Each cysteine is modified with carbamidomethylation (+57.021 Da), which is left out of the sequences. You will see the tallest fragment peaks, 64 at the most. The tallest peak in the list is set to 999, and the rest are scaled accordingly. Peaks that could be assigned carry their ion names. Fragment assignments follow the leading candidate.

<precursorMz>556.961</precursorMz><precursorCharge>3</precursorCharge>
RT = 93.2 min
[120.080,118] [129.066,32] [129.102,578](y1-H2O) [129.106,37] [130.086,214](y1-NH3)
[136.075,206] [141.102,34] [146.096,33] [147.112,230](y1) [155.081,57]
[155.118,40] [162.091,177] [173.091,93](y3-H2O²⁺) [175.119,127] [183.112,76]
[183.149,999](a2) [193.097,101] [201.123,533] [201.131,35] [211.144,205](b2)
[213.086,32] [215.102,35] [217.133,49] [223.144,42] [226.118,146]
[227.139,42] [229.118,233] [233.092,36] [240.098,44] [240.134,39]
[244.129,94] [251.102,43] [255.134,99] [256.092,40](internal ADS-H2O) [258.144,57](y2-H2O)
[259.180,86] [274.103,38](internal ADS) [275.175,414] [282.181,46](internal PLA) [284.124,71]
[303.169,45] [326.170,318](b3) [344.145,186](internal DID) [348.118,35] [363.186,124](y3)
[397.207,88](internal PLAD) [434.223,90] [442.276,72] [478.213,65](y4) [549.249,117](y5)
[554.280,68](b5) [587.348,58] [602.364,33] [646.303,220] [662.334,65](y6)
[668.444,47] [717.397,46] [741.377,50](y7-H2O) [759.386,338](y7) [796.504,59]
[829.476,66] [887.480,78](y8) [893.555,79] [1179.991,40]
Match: [Delta:H(2)C(2)]-ALDIDLDKPLADSEK
Conf.: 0.85
Alternative assignments: nothing close
Monoisotopic mass: 1667.8618 Da
Source protein: AP-3 complex subunit delta-1 (AP3D1, O14617)
Taxon: Homo sapiens
Observed mass: 1667.861 Da
Residues whose order the peaks leave open: A1-L2, I4-D5, L6-D7, S13-E14

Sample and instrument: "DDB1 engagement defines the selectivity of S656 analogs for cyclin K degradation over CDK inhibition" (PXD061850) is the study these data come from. Source organism: Homo sapiens. Conditions of this sample: strain: OCI-AML5; material: cells. The sample was digested using trypsin. Spectra were acquired by HCD fragmentation; the instrument was Q Exactive HF.